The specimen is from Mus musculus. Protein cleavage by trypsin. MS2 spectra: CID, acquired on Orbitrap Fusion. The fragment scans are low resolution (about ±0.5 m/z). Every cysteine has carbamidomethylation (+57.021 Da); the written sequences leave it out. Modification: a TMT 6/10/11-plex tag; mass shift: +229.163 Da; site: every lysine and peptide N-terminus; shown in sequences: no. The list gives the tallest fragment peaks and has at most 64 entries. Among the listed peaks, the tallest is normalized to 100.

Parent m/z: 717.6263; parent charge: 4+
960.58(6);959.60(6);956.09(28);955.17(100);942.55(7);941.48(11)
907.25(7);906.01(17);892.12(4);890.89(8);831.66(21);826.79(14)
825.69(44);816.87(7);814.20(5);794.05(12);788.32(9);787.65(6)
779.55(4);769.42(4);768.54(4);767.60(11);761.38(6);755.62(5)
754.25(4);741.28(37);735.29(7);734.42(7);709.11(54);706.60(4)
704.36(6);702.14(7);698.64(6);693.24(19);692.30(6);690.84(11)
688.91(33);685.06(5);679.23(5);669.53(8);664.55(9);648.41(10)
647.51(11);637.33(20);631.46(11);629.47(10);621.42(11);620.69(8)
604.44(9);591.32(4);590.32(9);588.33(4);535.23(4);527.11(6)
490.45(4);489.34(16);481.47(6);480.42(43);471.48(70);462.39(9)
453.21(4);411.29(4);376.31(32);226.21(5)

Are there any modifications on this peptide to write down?
Yes, it has phosphorylation on T1 and phosphorylation on S5.

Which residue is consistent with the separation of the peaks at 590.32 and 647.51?
The distance between the peaks is 57.19, which fits the residue mass of glycine (G), 57.02.

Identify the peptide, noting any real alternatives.
T[+79.9663]PALS[+79.9663]PQRPLTTQQPQSGTLK
P(correct): 0.95

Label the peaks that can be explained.
| m/z | ion |
|---|---|
| 955.17 | b14^2+ |
| 471.48 | y2-H2O |
| 709.11 | y11^2+ |
| 480.42 | y7^2+ or a2 |
| 376.31 | y1 |
| 693.24 | precursor-H3PO4^4+ |
| 906.01 | b14-H3PO4^2+ |
| 489.34 | y2 |
| 767.60 | b11-H2O^2+ |
| 647.51 | y4 |
| 941.48 | y7-H2O |
| 629.47 | y4-H2O |
| 590.32 | y3 |
| 890.89 | b13^2+ |
| 669.53 | b9^2+ |
| 734.42 | y5 |
| 761.38 | b5-H3PO4 |
| 692.30 | b4 |
| 959.60 | y7 |
| 490.45 | y2 isotope |
| 591.32 | y3 isotope |
| 411.29 | b1 |

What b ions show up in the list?
b1, b4, b9, b13 and b14.